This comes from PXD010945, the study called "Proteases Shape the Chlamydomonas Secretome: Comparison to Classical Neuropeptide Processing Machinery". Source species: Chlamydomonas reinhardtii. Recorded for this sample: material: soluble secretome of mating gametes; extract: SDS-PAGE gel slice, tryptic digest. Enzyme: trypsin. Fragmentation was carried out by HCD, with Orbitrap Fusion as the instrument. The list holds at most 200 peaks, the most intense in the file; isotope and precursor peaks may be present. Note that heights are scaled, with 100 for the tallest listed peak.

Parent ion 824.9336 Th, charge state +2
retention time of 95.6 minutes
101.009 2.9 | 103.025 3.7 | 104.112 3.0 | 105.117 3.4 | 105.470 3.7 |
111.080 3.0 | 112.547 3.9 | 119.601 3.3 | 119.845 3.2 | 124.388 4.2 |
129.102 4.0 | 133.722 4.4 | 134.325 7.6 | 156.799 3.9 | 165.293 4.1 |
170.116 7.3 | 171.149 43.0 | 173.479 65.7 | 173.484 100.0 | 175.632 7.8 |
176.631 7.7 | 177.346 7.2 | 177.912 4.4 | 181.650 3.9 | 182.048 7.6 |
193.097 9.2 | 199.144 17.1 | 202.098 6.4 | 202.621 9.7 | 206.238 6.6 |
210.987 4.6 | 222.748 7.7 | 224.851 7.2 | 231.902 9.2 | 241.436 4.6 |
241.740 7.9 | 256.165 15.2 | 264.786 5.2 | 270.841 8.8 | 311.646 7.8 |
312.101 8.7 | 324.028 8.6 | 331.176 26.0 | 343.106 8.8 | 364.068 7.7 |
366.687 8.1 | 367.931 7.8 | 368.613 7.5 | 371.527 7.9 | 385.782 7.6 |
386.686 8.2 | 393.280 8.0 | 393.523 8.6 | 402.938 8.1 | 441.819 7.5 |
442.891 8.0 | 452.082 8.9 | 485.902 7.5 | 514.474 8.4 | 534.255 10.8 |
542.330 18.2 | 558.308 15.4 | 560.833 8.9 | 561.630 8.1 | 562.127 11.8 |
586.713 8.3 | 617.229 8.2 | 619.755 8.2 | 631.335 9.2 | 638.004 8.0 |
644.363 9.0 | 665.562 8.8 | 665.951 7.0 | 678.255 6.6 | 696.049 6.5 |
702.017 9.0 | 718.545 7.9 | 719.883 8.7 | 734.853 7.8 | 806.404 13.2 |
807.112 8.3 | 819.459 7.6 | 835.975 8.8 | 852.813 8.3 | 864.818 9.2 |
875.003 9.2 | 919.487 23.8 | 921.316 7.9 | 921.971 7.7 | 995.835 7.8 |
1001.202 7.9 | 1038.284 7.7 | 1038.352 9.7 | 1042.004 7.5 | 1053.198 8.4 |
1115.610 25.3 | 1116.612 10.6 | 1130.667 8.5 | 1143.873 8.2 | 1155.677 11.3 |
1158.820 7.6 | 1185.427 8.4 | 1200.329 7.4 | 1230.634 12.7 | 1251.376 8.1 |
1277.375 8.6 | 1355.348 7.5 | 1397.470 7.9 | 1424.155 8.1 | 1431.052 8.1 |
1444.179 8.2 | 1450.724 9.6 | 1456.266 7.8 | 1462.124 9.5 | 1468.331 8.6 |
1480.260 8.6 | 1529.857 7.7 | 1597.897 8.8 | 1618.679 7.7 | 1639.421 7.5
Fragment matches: 171.149 (a2), 331.176 (y2-H2O), 1115.610 (y10), 919.487 (y8), 199.144 (b2), 558.308 (y10++), 256.165 (b3), 806.404 (y7), 1230.634 (y11), 534.255 (b5), 1116.612 (y10 M+1), 1450.724 (y13), 129.102 (y1-H2O)
Sequence: VVGYDPVLSLDAAW[Oxidation]K - low
Observed mass: 1647.853 Da